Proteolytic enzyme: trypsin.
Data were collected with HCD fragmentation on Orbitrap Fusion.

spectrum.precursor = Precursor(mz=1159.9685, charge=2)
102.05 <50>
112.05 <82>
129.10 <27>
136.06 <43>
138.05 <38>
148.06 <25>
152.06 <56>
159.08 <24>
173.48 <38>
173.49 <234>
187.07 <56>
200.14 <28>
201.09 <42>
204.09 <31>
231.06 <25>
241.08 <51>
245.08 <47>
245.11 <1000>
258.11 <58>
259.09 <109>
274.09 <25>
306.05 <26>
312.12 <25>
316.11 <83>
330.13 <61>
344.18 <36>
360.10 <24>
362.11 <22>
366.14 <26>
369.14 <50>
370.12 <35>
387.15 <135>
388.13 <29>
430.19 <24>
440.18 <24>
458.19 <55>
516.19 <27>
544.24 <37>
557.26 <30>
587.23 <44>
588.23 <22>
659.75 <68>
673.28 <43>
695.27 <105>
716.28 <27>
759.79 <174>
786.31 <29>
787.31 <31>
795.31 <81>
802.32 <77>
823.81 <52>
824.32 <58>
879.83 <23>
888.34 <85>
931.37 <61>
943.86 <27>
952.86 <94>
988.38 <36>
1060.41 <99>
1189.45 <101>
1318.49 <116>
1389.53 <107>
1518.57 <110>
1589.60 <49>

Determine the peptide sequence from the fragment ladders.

The precursor at m/z 1159.9685 with charge 2+ has a neutral mass of 2317.922 Da.

y ions, from the C-terminus, starting at water plus a proton (19.018):
y1 148.06: +129.04 = E
y2 245.11: +97.05 = P
y3 344.18: +99.07 = V
From: last y ion; to: whole peptide (MH+); difference: 1974.75 = residues not identified by this step

The b series goes from the N-terminus, and its starting value is a proton (1.007):
b? 544.24: +543.23 = residues not identified by this step
b? 673.28: +129.04 = E
b? 802.32: +129.04 = E
b? 931.37: +129.05 = E
b? 1060.41: +129.04 = E
b? 1189.45: +129.04 = E
b? 1318.49: +129.04 = E
b? 1389.53: +71.04 = A
b? 1518.57: +129.04 = E
b? 1589.60: +71.03 = A

Across the two ladders, b 1589.60 to the complement of y 344.18: 386.16 = residues not identified by this step

Reading, N- to C-terminus: [543.23 Da]EEEEEEAEA[386.16 Da]VPE (unresolved stretches are given as masses).

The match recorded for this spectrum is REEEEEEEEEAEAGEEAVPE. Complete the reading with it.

543.23 Da is REEE, whose residues add up to 543.229.
386.16 Da is GEEA, whose residues add up to 386.144.
The whole peptide comes to 2317.919 Da, against 2317.922 measured.

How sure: very high, 99%
Annotation:
m/z 102.05: imm E
m/z 148.06: y1
m/z 159.08: internal GE-28
m/z 187.07: internal GE
m/z 201.09: internal EA
m/z 241.08: internal EE-18
m/z 245.11: y2
m/z 258.11: internal EAG
m/z 259.09: internal EE
m/z 312.12: internal EEA-18
m/z 316.11: internal GEE
m/z 330.13: internal EEA
m/z 344.18: y3
m/z 370.12: internal EEE-18
m/z 387.15: internal EAGE
m/z 388.13: internal EEE
m/z 544.24: b4
m/z 659.75: b10^2+
m/z 673.28: b5
m/z 695.27: b11^2+
m/z 759.79: b12^2+
m/z 786.31: b13-18^2+
m/z 795.31: b13^2+
m/z 802.32: b6
m/z 823.81: b14^2+
m/z 879.83: b15-17^2+
m/z 888.34: b15^2+
m/z 931.37: b7
m/z 943.86: b16-18^2+
m/z 952.86: b16^2+
m/z 988.38: b17^2+
m/z 1060.41: b8
m/z 1189.45: b9
m/z 1318.49: b10
m/z 1389.53: b11
m/z 1518.57: b12
m/z 1589.60: b13